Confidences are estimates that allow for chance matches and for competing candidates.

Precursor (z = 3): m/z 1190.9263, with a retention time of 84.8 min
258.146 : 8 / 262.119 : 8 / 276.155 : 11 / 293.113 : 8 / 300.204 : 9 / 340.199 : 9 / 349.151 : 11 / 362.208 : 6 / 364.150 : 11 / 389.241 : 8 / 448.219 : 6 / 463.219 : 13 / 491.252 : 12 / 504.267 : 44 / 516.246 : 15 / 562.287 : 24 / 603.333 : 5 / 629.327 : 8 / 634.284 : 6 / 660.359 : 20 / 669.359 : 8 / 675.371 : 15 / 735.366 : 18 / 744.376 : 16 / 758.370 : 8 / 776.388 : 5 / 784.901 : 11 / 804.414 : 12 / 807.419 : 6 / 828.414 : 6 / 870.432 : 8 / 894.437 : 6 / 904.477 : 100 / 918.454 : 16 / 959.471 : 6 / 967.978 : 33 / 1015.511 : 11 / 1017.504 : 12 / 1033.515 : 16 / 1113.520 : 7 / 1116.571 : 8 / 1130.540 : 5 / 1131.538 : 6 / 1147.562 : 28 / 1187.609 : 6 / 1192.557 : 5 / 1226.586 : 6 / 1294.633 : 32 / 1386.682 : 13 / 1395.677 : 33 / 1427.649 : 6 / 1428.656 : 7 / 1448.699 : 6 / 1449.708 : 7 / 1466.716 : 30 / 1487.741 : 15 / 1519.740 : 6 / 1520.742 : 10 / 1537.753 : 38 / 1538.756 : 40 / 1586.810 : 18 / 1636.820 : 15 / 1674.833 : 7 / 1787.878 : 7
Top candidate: VVYEAIENPNKETVSNFVAATFNEPFGVDIEK
Estimated confidence: confident, 99%
Molecular formula: C162H244N38O53
Monoisotopic mass: 3569.7566 Da
Precursor error: +0.1 ppm
Explained intensity: 90%
Bond coverage: 26 of 31
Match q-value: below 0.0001
Fragment matches: y(2)-18 258.146, int(NF) 262.119, y(2) 276.155, int(YE) 293.113, int(PNK) 340.199, int(SNF) 349.151, b(3) 362.208, int(YEA) 364.150, y(3) 389.241, int(VSNF) 448.219, int(VYEA) 463.219, b(4) 491.252, y(4) 504.267, int(PFGVD) 516.246, b(5) 562.287, y(5) 603.333, b(11)^2+ 629.327, y(6) 660.359, int(PNKETV) 669.359, b(6) 675.371, b(13)-18^2+ 735.366, b(13)^2+ 744.376, b(14)-18^2+ 784.901, b(7) 804.414, y(7) 807.419, b(15)-18^2+ 828.414, b(16)^2+ 894.437, y(8) 904.477, b(8) 918.454, b(17)-17^2+ 959.471, b(17)^2+ 967.978, b(9) 1015.511, b(18)^2+ 1017.504, y(9) 1033.515, y(10)-17 1130.540, y(10)-17 isotope 1131.538, y(10) 1147.562, y(11) 1294.633, b(12) 1386.682, y(12) 1395.677, y(26)^2+ 1448.699, y(13) 1466.716, b(13) 1487.741, y(14)-18 1519.740, y(14)-18 isotope 1520.742, y(14) 1537.753, y(14) isotope 1538.756, b(14) 1586.810, y(15) 1636.820, b(16) 1787.878

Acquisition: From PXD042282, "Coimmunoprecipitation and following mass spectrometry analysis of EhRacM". The sample was taken from Entamoeba histolytica HM-1:IMSS. The sample: strain: HM-1:IMSS; material: trophozoites; genotype: empty vector (pEhEx-HA mock); treatment: DSP crosslinking; medium: BIS medium; extract: anti-HA co-immunoprecipitation eluate. The enzyme used for digestion was trypsin. Data were collected on Orbitrap Fusion Lumos.